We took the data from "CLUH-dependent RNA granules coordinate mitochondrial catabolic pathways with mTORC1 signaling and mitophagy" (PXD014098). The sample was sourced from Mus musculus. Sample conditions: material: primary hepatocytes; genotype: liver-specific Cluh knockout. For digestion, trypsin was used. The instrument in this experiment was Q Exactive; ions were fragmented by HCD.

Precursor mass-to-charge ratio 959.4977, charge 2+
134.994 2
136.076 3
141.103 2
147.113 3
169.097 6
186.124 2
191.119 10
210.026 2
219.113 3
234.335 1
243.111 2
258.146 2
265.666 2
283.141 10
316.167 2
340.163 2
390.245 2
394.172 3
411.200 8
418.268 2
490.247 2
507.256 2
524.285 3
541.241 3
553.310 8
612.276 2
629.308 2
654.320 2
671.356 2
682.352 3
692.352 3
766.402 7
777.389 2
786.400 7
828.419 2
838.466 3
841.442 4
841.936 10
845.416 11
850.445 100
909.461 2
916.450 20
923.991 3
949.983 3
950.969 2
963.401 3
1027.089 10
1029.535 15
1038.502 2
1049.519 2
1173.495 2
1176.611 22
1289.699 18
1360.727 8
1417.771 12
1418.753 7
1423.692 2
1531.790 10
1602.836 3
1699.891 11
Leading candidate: AFPANGALFLAYEYSRK (secure, 99%)
Modified residues: none
Elemental formula: C91H132N22O24
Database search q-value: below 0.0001
Taxon: Mus musculus
Precursor neutral mass: 1916.981 Da
Order not shown by the fragments: S15-R16
Ion assignments:
134.994 2 ?
136.076 3 imm Y
141.103 2 int PA-CO
147.113 3 y1
169.097 6 int PA
186.124 2 ?
191.119 10 a2
210.026 2 ?
219.113 3 b2
234.335 1 ?
243.111 2 int ANG
258.146 2 ?
265.666 2 ?
283.141 10 int PAN
316.167 2 b3
340.163 2 int PANG
390.245 2 y3
394.172 3 ?
411.200 8 int PANGA
418.268 2 ?
490.247 2 ?
507.256 2 ?
524.285 3 int PANGAL
541.241 3 b6-NH3
553.310 8 y4
612.276 2 b7-NH3
629.308 2 b7
654.320 2 ?
671.356 2 ?
682.352 3 y5
692.352 3 ?
766.402 7 y13^2
777.389 2 ?
786.400 7 ?
828.419 2 ?
838.466 3 ?
841.442 4 y15-H2O^2
841.936 10 y15-NH3^2
845.416 11 y6
850.445 100 y15^2
909.461 2 ?
916.450 20 y7
923.991 3 y16^2
949.983 3 ?
950.969 2 ?
963.401 3 ?
1027.089 10 ?
1029.535 15 y8
1038.502 2 ?
1049.519 2 ?
1173.495 2 ?
1176.611 22 y9
1289.699 18 y10
1360.727 8 y11
1417.771 12 y12
1418.753 7 ?
1423.692 2 ?
1531.790 10 y13
1602.836 3 y14
1699.891 11 y15